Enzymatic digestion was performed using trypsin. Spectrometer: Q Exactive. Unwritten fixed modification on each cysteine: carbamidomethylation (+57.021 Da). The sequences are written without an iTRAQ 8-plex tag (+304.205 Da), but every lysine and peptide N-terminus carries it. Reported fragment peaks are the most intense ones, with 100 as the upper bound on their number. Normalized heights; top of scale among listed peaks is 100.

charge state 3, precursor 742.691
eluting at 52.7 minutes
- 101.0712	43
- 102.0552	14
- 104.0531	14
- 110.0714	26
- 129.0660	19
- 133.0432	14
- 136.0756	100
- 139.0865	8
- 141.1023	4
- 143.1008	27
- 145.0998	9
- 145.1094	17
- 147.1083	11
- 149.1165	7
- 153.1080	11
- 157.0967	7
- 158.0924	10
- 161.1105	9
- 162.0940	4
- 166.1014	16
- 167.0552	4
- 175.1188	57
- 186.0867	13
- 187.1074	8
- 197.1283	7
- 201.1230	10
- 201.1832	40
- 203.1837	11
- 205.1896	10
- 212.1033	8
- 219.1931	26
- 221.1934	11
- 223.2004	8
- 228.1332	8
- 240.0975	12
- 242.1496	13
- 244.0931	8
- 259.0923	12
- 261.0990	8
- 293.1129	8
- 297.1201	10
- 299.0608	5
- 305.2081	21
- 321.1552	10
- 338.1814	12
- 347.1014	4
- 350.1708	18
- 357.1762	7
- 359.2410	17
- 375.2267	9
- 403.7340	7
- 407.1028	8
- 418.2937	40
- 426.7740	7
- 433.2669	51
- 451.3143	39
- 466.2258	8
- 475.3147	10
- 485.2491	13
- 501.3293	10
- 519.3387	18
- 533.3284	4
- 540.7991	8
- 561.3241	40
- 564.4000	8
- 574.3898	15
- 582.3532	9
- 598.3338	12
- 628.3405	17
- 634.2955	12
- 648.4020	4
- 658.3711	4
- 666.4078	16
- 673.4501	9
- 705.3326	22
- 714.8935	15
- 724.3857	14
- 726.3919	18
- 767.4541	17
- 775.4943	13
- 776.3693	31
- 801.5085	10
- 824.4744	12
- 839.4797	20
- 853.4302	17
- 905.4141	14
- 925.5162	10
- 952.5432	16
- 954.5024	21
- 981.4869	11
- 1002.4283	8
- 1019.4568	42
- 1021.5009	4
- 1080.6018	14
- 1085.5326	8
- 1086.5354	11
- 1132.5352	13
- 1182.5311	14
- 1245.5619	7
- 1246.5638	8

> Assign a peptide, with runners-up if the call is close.
QQYEQCMDLQLFYR
Estimated confidence: 0.99
Alternatives: none in contention

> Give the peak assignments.
m/z 101.0712: immonium Q
m/z 102.0552: immonium E
m/z 104.0531: immonium M
m/z 133.0432: immonium C(cam)
m/z 136.0756: immonium Y
m/z 158.0924: y1-NH3
m/z 175.1188: y1
m/z 321.1552: y2-NH3
m/z 338.1814: y2
m/z 357.1762: DLQ internal
m/z 407.1028: CMD internal
m/z 433.2669: b1
m/z 485.2491: y3
m/z 533.3284: a2
m/z 561.3241: b2
m/z 598.3338: y4
m/z 724.3857: b3
m/z 726.3919: y5
m/z 839.4797: y6
m/z 853.4302: b4
m/z 954.5024: y7
m/z 981.4869: b5
m/z 1085.5326: y8
m/z 1086.5354: y8 iso1
m/z 1245.5619: y9
m/z 1246.5638: y9 iso1

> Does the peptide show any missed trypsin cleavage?
None were missed.

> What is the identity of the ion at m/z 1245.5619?
It is y9 at m/z 1245.5619: the last 9 residues (CMDLQLFYR), charge 1+.

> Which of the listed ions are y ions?
y1, y2, y3, y4, y5, y6, y7, y8 and y9.

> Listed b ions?
b1, b2, b3, b4 and b5.